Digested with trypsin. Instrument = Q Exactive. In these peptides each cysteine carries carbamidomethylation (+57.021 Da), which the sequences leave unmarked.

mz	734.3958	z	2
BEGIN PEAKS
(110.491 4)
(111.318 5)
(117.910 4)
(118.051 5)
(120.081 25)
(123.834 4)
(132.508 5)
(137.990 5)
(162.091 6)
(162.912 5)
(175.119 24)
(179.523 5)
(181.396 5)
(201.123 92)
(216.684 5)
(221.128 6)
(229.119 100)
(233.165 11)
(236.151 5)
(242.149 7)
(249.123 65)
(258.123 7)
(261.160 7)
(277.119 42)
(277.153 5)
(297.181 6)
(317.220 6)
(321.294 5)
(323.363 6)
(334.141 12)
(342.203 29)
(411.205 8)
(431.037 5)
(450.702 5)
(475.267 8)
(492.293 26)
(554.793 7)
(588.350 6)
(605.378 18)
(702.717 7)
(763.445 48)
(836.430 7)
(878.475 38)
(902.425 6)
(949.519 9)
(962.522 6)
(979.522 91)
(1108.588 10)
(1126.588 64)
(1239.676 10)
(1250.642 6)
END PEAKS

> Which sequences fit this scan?
1) DLLFTDSAIGFLR [99%]

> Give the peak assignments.
mz,ion
175.12,y1
492.29,y4
605.38,y5
763.45,y7
878.48,y8
979.52,y9
1126.59,y10
1239.68,y11
229.12,b2
342.20,b3
475.27,y4-NH3
588.35,y5-NH3
1108.59,y10-H2O
554.79,y10-H2O 2+
201.12,a2
221.13,int. FT-CO
233.17,int. LF-CO
242.15,int. AIG
249.12,int. FT
261.16,int. LF
120.08,imm(F)